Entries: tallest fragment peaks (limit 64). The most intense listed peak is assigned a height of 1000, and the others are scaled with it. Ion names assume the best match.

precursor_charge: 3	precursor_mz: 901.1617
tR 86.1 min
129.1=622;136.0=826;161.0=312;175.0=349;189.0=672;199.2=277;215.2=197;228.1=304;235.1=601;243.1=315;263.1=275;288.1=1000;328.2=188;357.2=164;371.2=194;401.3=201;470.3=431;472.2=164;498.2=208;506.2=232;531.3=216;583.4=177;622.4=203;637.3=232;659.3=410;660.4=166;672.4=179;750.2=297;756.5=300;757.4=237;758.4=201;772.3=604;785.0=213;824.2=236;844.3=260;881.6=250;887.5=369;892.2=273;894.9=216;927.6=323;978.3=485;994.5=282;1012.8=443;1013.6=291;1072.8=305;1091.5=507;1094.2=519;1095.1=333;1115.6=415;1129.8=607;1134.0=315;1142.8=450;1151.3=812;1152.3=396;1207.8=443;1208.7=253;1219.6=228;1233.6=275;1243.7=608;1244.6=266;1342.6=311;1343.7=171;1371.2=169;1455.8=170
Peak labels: y1 (175.0), y5 (531.3), y6 (659.3), y7 (772.3), y8 (887.5), y10 (1115.6), y11 (1243.7), y11²⁺ (622.4), y12 (1342.6), y12²⁺ (672.4), y13 (1455.8), y18²⁺ (1012.8), y19²⁺ (1094.2), y20²⁺ (1151.3), y21²⁺ (1207.8), b2 (189.0), b3 (288.1), b4 (401.3), b20²⁺ (1129.8), y2-H2O (228.1), b5-NH3 (498.2), b22-H2O²⁺ (1219.6), a2 (161.0), y14²⁺ or b14-H2O²⁺ (785.0), imm. Y (136.0), y6 M+1 (660.4), y11 M+1 (1244.6), y12 M+1 (1343.7)
Likeliest peptide: GMVLNYNGK(carb)LLLVKDIDIQSPTAR
Estimated probability: 65%
Runners-up: GMVLNYNGK(carb)LLIVKDIDIQSPTAR, 15%
These differ only by I and L, which have the same mass.

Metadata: The sample was digested using trypsin. Fragmentation by HCD; spectra measured on Orbitrap Fusion. Fragment masses are of low resolution, good to about 0.5 m/z.